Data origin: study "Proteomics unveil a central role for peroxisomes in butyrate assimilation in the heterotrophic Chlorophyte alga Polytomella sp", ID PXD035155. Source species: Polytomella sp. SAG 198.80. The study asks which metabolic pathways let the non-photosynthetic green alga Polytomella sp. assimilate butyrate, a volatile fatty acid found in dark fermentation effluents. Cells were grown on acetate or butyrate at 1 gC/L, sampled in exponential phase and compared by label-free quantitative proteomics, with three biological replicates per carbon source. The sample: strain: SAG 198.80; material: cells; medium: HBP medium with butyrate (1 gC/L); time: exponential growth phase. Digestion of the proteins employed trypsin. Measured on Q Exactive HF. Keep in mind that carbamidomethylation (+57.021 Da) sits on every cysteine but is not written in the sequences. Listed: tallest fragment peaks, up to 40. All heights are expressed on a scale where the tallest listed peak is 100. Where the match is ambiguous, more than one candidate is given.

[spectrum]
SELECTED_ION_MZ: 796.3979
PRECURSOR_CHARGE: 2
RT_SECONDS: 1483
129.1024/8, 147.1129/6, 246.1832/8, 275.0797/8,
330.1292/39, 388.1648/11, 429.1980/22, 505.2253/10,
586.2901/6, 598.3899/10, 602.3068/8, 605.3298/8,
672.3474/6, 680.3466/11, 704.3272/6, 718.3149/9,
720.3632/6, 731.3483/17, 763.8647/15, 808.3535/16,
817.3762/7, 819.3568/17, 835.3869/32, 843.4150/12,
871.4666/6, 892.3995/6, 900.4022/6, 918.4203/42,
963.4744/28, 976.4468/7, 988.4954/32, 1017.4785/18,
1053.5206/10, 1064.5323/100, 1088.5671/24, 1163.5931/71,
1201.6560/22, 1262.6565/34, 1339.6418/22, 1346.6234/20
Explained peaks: y1 +K at 147.11; y2 +V at 246.18; y5 +LMD at 605.33; y6 +D at 720.36; y7 +D at 835.39; y8 +K at 963.47; y9 +T at 1064.53; y10 +V at 1163.59; y11 +V at 1262.66; b3 +DDV at 330.13; b4 +V at 429.20; b12 at 1346.62; y1-H2O at 129.10; y7-H2O at 817.38
Peptide: DDVVVTKDDLMDVK, probability 99%
Mods: none
Molecular formula: C67H114N16O26S
Mass error: +0.1 ppm
Share of listed intensity explained: 52%
Bonds covered: 9 of 13
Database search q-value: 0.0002
Protein: malate synthase (PPAR00522_LOCUS13351, A0A7S0V1W2)
Residues whose order the peaks leave open: D1-V3, L10-D12